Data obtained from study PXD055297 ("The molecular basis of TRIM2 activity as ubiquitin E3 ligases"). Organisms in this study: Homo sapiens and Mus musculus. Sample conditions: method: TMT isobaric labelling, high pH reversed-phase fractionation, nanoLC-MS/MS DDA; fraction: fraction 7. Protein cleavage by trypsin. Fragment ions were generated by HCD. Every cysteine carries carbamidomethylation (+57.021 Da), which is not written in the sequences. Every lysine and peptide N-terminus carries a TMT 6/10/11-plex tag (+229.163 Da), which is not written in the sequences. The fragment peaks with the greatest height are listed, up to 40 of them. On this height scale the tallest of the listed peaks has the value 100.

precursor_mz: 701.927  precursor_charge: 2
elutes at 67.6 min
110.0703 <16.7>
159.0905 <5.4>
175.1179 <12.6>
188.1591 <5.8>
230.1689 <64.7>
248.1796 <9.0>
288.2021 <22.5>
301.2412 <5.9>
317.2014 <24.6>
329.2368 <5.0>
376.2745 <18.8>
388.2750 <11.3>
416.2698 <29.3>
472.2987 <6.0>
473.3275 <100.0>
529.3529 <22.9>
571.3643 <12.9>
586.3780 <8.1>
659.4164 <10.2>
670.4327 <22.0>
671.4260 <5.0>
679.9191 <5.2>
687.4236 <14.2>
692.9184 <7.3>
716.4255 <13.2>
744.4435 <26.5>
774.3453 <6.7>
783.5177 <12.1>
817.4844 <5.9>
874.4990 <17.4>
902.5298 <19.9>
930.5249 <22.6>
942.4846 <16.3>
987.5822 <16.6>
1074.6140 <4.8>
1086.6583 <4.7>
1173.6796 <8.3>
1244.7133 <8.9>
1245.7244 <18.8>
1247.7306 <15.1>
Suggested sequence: SVLGTGWPK - 0.99
Modified residues: only the fixed ones; Monoisotopic mass: 1401.8386 Da; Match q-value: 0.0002; Precursor neutral mass: 1401.839 Da; Order not shown by the fragments: none
What each peak is:
473.3275 → y2
230.1689 → cleaved tag
416.2698 → b2
744.4435 → b6
317.2014 → b1
529.3529 → b3
930.5249 → b7
902.5298 → a7
376.2745 → y1
874.4990 → y6
987.5822 → y7
687.4236 → b5
716.4255 → y4
388.2750 → a2
659.4164 → y3
586.3780 → b4
692.9184 → prec-18(2+)
817.4844 → y5
159.0905 → W immonium
1086.6583 → y8
Likely co-fragmented peptide: EIVVIHQDPEALEDIR, 3+, precursor 702.39. Ions: y1 175.1179, y2 288.2021, b2 472.2987, b3 571.3643, b4 670.4327, b5 783.5177, y8 942.4846